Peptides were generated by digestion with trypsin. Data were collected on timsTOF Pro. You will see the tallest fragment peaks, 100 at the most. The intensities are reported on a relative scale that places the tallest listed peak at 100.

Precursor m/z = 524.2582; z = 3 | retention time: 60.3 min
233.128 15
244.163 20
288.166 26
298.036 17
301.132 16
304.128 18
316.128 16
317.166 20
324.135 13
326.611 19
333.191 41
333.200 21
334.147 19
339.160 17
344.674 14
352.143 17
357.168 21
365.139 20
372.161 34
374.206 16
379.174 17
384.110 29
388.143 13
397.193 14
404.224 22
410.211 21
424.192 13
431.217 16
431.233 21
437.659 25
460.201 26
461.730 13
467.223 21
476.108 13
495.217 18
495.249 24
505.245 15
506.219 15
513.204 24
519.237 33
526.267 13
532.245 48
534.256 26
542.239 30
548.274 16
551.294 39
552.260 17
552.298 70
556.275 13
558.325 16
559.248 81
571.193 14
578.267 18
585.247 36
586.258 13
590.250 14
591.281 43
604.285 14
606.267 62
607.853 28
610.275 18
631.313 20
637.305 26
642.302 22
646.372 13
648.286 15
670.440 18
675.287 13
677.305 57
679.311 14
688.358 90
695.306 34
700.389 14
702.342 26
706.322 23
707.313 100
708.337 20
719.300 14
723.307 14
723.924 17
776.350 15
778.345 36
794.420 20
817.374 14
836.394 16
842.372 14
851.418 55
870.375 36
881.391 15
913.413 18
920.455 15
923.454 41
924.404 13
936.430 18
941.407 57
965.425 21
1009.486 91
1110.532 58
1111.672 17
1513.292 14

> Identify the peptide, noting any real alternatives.
SPLYTSAYHFAWK
Reliability: near certain
Other contenders: n/a

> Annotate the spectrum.
y2 = 333.191; y3 = 404.224; y7^2 = 461.730; y12^3 = 495.249; y8^2 = 505.245; y4 = 551.294; b6-H2O = 631.313; y10^2 = 637.305; y5 = 688.358; b7-H2O = 702.342; y6 = 851.418; y8 = 1009.486; y9 = 1110.532